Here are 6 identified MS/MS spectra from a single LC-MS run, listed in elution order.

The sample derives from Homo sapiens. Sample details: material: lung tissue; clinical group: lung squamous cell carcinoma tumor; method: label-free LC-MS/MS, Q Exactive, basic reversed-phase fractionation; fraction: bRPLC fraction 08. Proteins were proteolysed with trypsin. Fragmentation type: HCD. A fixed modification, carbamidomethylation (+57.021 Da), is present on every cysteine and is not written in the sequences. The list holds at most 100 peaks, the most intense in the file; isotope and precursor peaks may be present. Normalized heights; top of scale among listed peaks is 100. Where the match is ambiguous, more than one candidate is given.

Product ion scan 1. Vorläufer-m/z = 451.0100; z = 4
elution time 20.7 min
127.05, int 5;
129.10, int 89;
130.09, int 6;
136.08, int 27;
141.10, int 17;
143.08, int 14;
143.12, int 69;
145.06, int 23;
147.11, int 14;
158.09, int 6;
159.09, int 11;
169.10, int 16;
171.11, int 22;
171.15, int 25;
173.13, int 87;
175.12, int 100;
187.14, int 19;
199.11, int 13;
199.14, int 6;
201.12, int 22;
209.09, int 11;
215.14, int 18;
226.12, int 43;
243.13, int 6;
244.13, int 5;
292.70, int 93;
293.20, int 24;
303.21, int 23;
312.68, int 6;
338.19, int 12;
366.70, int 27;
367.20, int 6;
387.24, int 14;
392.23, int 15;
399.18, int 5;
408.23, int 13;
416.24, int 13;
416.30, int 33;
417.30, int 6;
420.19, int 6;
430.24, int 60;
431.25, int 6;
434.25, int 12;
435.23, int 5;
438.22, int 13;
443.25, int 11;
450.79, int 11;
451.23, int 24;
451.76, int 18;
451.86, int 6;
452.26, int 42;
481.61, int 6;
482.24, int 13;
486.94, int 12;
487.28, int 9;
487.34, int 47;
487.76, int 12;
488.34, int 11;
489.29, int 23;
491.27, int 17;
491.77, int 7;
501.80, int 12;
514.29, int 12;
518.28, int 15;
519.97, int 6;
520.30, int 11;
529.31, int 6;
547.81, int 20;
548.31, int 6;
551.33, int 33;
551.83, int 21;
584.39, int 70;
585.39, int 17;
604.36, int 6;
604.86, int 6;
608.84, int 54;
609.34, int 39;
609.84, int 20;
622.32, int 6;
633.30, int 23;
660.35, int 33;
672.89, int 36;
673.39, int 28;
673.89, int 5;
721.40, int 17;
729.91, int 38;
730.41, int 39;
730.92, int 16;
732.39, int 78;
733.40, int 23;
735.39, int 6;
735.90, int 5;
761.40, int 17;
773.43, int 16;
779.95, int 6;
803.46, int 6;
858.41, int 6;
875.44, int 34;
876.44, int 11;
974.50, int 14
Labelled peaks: 145.06: b1, 158.09: y1-NH3, 175.12: y1, 226.12: b2-H2O, 244.13: b2, 292.70: y5++, 293.20: y5++ iso1, 303.21: y2, 416.30: y3, 417.30: y3 iso1, 486.94: y12+++, 487.28: y12+++ iso1, 487.34: y4, 488.34: y4 iso1, 501.80: y8++, 519.97: y13+++, 520.30: y13+++ iso1, 551.33: y9++, 584.39: y5, 585.39: y5 iso1, 608.84: y10++, 609.34: y10++ iso1, 672.89: y11++, 673.39: y11++ iso1, 673.89: y11++ iso2, 721.40: y12-NH3++, 729.91: y12++, 730.41: y12++ iso1, 730.92: y12++ iso2
Interpretation: [Carbamyl]-TVVNKDVFRDPALKR, probable, 90%

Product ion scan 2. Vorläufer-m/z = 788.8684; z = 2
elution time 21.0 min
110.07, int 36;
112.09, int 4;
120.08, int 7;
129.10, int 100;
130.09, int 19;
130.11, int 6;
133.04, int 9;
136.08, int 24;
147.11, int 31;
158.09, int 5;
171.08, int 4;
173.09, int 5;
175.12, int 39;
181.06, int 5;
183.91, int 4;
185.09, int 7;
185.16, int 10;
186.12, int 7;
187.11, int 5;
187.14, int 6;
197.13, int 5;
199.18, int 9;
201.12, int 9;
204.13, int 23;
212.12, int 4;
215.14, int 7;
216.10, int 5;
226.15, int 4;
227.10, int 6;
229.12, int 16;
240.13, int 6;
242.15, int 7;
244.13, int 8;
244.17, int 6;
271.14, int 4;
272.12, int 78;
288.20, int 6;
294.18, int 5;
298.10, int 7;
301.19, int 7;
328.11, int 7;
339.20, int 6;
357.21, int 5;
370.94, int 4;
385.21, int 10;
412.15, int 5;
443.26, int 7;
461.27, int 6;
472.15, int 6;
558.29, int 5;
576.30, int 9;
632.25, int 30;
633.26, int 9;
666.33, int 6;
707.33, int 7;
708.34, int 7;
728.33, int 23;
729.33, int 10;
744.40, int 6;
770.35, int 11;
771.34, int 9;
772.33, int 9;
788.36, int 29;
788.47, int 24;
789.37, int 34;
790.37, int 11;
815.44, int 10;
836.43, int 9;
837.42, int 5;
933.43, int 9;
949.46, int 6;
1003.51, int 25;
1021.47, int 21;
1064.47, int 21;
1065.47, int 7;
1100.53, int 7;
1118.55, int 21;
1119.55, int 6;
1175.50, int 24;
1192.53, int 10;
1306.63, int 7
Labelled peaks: 129.10: y1-H2O, 130.09: y1-NH3, 130.11: y1-H2O iso1, 147.11: y1, 186.12: y2-H2O, 187.11: y2-NH3, 204.13: y2, 244.13: a2, 272.12: b2, 357.21: a3, 385.21: b3, 443.26: y4-H2O, 461.27: y4, 558.29: y5-H2O, 576.30: y5, 707.33: y6, 708.34: y6 iso1, 949.46: y8, 1064.47: y9, 1065.47: y9 iso1, 1175.50: y10-NH3, 1192.53: y10
Interpretation: [Carbamyl]-DLIQDQNMDEKGK, secure, 99%

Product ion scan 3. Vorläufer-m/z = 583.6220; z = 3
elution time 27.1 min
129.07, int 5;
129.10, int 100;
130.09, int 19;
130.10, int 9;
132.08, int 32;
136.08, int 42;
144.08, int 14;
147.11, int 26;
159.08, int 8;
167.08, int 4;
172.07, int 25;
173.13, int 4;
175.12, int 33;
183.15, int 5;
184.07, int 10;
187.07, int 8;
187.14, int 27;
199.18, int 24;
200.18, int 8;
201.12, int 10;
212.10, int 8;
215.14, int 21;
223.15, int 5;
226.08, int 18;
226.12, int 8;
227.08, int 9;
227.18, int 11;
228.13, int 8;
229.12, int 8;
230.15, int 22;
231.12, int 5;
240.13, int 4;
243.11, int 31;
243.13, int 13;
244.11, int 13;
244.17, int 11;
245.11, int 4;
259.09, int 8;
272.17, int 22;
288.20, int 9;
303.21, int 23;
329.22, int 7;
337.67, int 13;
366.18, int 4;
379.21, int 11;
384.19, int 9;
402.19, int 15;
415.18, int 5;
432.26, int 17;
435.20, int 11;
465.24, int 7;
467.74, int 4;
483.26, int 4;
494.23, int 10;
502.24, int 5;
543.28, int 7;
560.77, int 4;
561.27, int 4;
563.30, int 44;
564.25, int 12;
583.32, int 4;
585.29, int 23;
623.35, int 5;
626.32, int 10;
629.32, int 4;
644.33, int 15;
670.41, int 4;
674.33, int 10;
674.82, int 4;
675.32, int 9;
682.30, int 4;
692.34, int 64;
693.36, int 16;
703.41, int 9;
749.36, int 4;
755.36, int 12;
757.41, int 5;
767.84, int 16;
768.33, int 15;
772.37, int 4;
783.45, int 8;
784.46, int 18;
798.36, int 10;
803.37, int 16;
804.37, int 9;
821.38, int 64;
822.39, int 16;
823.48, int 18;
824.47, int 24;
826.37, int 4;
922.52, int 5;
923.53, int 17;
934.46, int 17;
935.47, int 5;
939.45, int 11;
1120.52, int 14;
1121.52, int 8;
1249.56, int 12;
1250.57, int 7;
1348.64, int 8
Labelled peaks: 129.10: y1-H2O, 130.09: y1-NH3, 130.10: y1-H2O iso1, 144.08: a1, 147.11: y1, 172.07: b1, 303.21: y2, 329.22: int(TKV), 337.67: y5-H2O++, 384.19: b3-NH3, 402.19: y6-H2O++, 415.18: int(VEGE), 432.26: y3, 467.74: y7++, 483.26: b4-NH3, 560.77: y9++, 561.27: y9++ iso1, 563.30: y4, 629.32: b5, 674.33: y5-H2O, 675.32: y5-NH3, 692.34: y5, 798.36: b7-NH3, 803.37: y6-H2O, 804.37: y6-H2O iso1, 821.38: y6, 822.39: y6 iso1, 934.46: y7, 935.47: y7 iso1, 1120.52: y9, 1121.52: y9 iso1, 1249.56: y10, 1250.57: y10 iso1, 1348.64: y11
Interpretation: [Carbamyl]-QTKVEGELEEMERK, probable, 95%

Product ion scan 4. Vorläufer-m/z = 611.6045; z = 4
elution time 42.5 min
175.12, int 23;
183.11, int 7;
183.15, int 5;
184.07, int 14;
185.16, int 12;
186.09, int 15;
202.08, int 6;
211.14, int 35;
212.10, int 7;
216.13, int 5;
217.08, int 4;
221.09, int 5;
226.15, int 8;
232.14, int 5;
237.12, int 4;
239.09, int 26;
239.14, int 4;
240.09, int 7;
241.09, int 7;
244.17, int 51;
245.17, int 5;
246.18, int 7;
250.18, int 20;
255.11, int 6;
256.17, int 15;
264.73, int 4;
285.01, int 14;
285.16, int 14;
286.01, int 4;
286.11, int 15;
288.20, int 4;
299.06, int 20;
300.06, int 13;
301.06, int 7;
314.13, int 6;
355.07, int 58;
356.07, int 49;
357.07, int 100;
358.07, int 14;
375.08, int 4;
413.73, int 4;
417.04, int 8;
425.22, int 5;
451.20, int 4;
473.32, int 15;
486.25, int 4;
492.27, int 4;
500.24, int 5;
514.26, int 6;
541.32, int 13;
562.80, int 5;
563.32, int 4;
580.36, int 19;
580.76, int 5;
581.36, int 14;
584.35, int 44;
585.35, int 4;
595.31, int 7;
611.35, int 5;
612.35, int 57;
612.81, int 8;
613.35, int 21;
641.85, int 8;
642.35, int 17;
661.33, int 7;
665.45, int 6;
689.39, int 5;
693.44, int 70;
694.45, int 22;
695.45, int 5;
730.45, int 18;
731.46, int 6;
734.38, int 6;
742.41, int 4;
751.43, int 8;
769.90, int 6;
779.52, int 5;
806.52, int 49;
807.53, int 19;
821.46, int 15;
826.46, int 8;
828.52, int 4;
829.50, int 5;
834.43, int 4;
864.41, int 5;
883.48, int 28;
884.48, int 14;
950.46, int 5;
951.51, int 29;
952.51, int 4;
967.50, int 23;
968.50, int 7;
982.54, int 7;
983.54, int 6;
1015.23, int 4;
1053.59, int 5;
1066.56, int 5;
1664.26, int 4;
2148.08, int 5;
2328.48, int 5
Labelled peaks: 175.12: y1, 232.14: y2, 285.16: int(VAN), 413.73: y7++, 473.32: y4, 562.80: y11++, 580.36: b5, 581.36: b5 iso1, 641.85: y13++, 665.45: a6, 689.39: y6, 693.44: b6, 694.45: b6 iso1, 695.45: b6 iso2, 734.38: y15++, 769.90: y16++, 806.52: b7, 807.53: b7 iso1, 826.46: y7, 883.48: y8, 884.48: y8 iso1, 982.54: y9, 983.54: y9 iso1, 1053.59: y10
Interpretation: [Carbamyl]-GRLPLLLVANAGTAAVGHTDKIGR, secure, 99%

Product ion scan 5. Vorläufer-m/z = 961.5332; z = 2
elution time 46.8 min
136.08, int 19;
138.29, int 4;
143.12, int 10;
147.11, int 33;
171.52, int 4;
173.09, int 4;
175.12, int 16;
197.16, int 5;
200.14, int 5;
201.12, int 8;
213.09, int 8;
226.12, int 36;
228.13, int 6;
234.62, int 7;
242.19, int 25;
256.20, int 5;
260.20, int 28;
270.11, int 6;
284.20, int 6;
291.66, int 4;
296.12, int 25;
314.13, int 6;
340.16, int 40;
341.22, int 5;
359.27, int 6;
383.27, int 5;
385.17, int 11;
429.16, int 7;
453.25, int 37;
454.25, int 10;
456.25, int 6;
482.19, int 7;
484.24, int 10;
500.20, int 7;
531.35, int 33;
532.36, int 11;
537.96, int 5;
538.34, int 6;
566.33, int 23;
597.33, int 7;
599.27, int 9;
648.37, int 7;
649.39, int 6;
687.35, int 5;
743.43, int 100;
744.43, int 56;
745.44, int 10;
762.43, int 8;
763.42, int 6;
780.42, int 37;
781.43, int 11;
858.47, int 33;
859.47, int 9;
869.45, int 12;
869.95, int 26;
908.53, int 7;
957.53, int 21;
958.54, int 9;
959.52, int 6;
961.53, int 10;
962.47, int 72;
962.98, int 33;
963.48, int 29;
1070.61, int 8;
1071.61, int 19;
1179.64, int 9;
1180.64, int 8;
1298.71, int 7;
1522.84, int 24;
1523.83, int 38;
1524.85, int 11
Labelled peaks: 147.11: y1, 242.19: y2-H2O, 260.20: y2, 284.20: int(AVL), 296.12: int(PDT-H2O), 314.13: int(PDT), 340.16: int(PQN), 341.22: int(NLL), 359.27: y3, 385.17: int(PDTA), 429.16: int(DPDT), 453.25: int(PQNL), 454.25: int(PQNL) iso1, 484.24: int(PDTAV), 531.35: y5, 532.36: y5 iso1, 566.33: int(PQNLL), 597.33: int(PDTAVL), 687.35: b12-H2O++, 743.43: y7, 744.43: y7 iso1, 858.47: y8, 859.47: y8 iso1, 957.53: y9, 958.54: y9 iso1, 1070.61: y10, 1179.64: b10, 1180.64: b10 iso1, 1522.84: y14
Interpretation: [Carbamyl]-DIKPQNLLVDPDTAVLK, secure, 99%

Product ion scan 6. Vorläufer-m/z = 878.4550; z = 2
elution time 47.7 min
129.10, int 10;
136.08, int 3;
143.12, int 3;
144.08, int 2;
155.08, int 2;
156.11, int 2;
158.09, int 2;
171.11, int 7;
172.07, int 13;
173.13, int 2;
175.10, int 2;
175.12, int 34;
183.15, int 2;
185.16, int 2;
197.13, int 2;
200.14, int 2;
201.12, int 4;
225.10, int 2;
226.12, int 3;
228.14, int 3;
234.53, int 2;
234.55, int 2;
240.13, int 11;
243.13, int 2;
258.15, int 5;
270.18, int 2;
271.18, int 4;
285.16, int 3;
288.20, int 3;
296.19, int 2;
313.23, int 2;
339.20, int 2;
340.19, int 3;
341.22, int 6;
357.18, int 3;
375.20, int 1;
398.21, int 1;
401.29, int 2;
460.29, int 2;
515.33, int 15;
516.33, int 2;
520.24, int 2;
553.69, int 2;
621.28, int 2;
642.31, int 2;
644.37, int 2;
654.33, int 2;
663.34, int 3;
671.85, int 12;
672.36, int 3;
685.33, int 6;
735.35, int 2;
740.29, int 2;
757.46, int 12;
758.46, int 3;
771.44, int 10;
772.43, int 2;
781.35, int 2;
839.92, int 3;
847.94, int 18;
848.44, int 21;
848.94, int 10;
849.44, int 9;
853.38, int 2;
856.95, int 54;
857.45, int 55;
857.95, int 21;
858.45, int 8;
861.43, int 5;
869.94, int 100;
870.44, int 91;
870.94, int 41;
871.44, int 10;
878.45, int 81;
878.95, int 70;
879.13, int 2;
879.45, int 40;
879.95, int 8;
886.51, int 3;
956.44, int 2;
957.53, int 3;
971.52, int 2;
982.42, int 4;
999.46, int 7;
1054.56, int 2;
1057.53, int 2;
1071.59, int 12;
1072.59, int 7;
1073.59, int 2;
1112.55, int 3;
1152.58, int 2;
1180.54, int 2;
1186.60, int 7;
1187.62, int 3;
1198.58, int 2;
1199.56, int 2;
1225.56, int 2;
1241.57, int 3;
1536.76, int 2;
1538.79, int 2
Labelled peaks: 144.08: a1, 158.09: y1-NH3, 172.07: b1, 175.12: y1, 200.14: int(NL-CO), 228.14: int(NL), 243.13: int(LE), 271.18: y2-NH3, 285.16: b2, 288.20: y2, 341.22: int(NLI), 357.18: int(LEN), 401.29: y3, 515.33: y4, 516.33: y4 iso1, 621.28: b10++, 644.37: y5, 663.34: y11-NH3++, 671.85: y11++, 685.33: b5, 757.46: y6, 758.46: y6 iso1, 781.35: b6-H2O, 853.38: b7-NH3, 869.94: prec-NH3++, 870.44: prec-NH3++ iso1, 870.94: prec-NH3++ iso2, 871.44: prec-NH3++ iso3, 878.45: prec++, 878.95: prec++ iso1, 879.45: prec++ iso2, 879.95: prec++ iso3, 886.51: y7, 957.53: y8, 982.42: b8-NH3, 999.46: b8, 1054.56: y9-NH3, 1071.59: y9, 1072.59: y9 iso1, 1073.59: y9 iso2, 1112.55: b9, 1186.60: y10, 1187.62: y10 iso1, 1241.57: b10
Interpretation: [Carbamyl]-QLERDNAELENLIR, secure, 99%